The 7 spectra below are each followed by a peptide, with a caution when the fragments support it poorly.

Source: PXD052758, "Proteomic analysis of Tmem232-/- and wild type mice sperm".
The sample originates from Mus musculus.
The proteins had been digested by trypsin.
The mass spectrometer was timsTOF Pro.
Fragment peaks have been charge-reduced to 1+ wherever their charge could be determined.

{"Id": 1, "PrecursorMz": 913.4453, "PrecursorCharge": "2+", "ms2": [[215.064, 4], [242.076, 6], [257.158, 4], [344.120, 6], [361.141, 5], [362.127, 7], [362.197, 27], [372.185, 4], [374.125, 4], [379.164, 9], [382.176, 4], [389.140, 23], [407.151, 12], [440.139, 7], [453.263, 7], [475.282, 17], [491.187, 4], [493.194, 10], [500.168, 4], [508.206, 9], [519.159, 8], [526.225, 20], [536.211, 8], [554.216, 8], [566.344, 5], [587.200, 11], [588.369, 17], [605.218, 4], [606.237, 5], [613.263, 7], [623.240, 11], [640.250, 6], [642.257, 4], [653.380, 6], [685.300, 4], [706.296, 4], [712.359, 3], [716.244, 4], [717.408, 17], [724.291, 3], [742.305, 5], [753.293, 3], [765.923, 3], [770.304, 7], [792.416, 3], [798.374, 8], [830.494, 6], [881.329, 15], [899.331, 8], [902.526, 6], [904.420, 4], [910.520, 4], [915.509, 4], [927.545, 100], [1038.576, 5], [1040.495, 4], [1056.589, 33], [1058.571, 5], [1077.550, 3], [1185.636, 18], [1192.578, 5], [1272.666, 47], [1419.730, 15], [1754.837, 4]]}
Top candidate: DGSFFSEEPLELLSQK 99%
Modifications: none; Bonds covered: 10 of 15; Species: Mus musculus; Cleavage: one end was not made by the enzyme; Order taken from the database: D1-F4, S14-K16
Assignments:
242.076 b3-H2O
257.158 y2-H2O
362.197 y3
382.176 SFF internal
389.140 b4-H2O
407.151 b4
475.282 y4
526.225 a5
536.211 b5-H2O
554.216 b5
588.369 y5
623.240 b6-H2O
653.380 PLELLS internal
717.408 y6
770.304 b7
830.494 y7
881.329 b8-H2O
899.331 b8
904.420 p-H2O^2
910.520 y8-NH3
927.545 y8
1038.576 y9-H2O
1056.589 y9
1185.636 y10
1272.666 y11
1419.730 y12

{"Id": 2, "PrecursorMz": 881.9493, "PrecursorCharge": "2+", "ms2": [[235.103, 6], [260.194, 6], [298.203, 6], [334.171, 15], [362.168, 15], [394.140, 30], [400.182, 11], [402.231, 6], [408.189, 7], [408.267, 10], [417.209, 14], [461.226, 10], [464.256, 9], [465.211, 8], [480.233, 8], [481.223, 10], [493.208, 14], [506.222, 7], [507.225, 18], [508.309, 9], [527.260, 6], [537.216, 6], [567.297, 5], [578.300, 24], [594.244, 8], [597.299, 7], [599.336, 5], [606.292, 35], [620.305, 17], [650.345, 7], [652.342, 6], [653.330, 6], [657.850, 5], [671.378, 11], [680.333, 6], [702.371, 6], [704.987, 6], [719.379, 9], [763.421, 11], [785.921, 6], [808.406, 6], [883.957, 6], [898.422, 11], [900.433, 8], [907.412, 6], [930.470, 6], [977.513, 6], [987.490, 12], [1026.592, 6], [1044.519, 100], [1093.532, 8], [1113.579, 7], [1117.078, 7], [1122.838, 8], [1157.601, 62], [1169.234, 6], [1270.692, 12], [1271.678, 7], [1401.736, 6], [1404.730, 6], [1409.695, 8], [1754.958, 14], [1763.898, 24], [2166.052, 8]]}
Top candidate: VN(deam)FMIIGGGMAYTFLK 95%
Modifications: deamidation on N2; Bonds covered: 9 of 15; Species: Mus musculus; Order taken from the database: V1-F3, G9-A11, T13-F14, L15-K16
Assignments:
260.194 y2
334.171 a3
362.168 b3
394.140 N(deam)FM internal
465.211 a4
493.208 b4
507.225 N(deam)FMI internal
508.309 y4
578.300 a5
606.292 b5
671.378 y5
719.379 b6
930.470 y8
987.490 y9
1044.519 y10
1157.601 y11
1270.692 y12
1401.736 y13

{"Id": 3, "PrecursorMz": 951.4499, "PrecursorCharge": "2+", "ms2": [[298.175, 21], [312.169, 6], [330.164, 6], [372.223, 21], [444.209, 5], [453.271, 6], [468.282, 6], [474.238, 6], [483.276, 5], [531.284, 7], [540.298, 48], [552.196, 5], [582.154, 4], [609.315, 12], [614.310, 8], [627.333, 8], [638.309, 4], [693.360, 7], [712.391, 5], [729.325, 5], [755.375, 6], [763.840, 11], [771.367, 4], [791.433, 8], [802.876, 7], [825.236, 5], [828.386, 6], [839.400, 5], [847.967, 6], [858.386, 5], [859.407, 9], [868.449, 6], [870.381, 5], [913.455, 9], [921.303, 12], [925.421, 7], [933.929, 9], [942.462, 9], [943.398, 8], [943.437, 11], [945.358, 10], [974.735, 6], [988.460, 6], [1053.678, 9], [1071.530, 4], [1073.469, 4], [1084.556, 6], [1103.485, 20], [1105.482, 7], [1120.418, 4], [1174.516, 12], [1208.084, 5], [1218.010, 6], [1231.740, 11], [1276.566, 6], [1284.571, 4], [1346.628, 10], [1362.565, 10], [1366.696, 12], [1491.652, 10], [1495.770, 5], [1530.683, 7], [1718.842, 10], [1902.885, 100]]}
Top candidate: SPLIESTAN(deam)MENNQPQK 60% / SPLIESTANMEN(deam)NQPQK 15% / SPLIESTANMENN(deam)QPQK 15% / SPLIESTANMENNQ(deam)PQK 5%
Too few site-determining ions to place the modification firmly.
Species: Mus musculus
Assignments for the leading candidate:
298.175 b3
330.164 IES internal
372.223 y3
453.271 PLIE internal
540.298 b5
609.315 b6-H2O
627.333 b6
802.876 y14^2
839.400 y7-H2O
859.407 y15^2
942.462 p-H2O^2
988.460 y8
1103.485 y9
1174.516 b11
1491.652 y13
1530.683 b14

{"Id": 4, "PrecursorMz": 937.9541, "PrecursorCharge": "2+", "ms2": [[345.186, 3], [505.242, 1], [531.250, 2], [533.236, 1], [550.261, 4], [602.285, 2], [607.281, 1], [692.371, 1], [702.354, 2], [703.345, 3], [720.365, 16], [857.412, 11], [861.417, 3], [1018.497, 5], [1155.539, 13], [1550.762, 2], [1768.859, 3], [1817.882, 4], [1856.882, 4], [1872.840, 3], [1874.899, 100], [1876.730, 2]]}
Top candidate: GPP(ox)GPQGLP(ox)GQPGTAGEP(ox)GR 70% / something unlisted 30%
Assignments:
345.186 y3
531.250 y5
533.236 b6-NH3
550.261 b6
602.285 y6
607.281 b7
692.371 a8
702.354 b8-H2O
703.345 y7
720.365 b8
857.412 y9
1018.497 b11
1155.539 y12
1550.762 y16
1817.882 y19
1874.899 p

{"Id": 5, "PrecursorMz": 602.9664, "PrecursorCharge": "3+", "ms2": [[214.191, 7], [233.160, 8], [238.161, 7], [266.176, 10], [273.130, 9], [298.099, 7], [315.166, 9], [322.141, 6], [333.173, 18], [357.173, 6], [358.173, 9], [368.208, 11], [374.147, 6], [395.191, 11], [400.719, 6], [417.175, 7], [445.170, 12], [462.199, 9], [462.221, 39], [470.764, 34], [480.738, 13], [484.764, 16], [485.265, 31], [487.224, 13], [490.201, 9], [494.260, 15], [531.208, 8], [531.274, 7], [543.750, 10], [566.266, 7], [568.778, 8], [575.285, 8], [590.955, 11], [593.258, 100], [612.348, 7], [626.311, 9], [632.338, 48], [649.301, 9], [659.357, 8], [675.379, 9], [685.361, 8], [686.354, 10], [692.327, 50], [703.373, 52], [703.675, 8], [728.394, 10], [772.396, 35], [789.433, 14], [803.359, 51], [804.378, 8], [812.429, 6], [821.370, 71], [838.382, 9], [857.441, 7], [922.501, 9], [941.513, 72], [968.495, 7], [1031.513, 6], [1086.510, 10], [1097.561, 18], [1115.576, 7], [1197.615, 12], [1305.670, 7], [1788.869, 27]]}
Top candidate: KLQDFAS(-h2o)TIEVMEEGK 70% / KLQDFAST(-h2o)IEVMEEGK 20%
Too few site-determining ions to place the modification firmly.
Species: Mus musculus
Assignments for the leading candidate:
214.191 a2
315.166 y3-H2O
333.173 y3
357.173 LQD internal
462.199 QDFA internal
462.221 y4
484.764 b9-H2O^2
485.265 b4
543.750 y10-H2O^2
593.258 y5
632.338 b5
675.379 a6
685.361 b6-H2O
686.354 b6-NH3
692.327 y6
703.373 b6
772.396 b7
803.359 y7-H2O
821.370 y7
1086.510 y10-H2O
1097.561 b10-H2O
1115.576 b10
1197.615 b11-NH3

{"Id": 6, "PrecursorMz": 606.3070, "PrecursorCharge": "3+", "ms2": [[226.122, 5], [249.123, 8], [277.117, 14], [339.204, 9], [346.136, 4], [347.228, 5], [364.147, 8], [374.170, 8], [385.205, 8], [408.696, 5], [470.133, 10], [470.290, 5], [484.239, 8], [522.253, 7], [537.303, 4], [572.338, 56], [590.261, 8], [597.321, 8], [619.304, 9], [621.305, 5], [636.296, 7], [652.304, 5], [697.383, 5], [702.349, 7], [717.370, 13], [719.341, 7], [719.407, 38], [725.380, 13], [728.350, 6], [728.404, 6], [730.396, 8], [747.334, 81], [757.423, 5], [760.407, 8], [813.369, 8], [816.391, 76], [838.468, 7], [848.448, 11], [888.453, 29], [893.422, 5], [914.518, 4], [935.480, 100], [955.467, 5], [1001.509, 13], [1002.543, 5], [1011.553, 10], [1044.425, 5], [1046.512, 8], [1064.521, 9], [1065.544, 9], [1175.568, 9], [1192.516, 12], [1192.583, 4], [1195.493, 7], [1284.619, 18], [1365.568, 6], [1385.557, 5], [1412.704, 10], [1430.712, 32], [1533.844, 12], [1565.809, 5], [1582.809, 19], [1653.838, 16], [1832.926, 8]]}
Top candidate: YAGLKPEELPT(-h2o)C(cam)ESLK 80% / YAGLKPEELPTC(cam)E(-h2o)SLK 5%
Too few site-determining ions to place the modification firmly.
Species: Mus musculus
Assignments for the leading candidate:
347.228 y3
408.696 y7^2
484.239 KPEE internal
636.296 y5
719.341 y6
816.391 y7
888.453 b8
1284.619 y11
1412.704 y12
1565.809 y14-NH3
1582.809 y14
1653.838 y15

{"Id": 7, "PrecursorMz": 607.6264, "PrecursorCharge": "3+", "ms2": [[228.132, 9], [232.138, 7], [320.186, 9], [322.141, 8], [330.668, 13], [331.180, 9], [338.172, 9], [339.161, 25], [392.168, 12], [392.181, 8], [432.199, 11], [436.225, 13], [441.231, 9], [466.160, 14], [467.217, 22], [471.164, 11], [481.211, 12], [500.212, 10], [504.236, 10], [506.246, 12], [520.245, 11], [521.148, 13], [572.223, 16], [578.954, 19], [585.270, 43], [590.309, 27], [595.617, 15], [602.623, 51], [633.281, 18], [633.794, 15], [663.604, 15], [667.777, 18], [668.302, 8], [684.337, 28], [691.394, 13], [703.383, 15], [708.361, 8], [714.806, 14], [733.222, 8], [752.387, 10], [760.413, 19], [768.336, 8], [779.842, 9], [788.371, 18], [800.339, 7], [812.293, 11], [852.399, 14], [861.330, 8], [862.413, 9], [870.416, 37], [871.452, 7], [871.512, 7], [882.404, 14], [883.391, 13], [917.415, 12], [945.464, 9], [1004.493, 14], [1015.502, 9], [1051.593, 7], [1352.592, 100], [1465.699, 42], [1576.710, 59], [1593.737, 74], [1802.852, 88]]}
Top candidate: QVQLSEEHWVHESGR 99%
Modifications: none; Bonds covered: 8 of 14; Species: Mus musculus; Order taken from the database: Q1-V2, Q3-L4, H11-S13, G14-R15
Assignments:
228.132 b2
232.138 y2
339.161 b3-NH3
467.217 b8-H2O^2
504.236 y8^2
585.270 y5
633.281 y10^2
684.337 y6
788.371 y13-H2O^2
852.399 y7-H2O
870.416 y7
1352.592 y11
1576.710 y13-NH3
1593.737 y13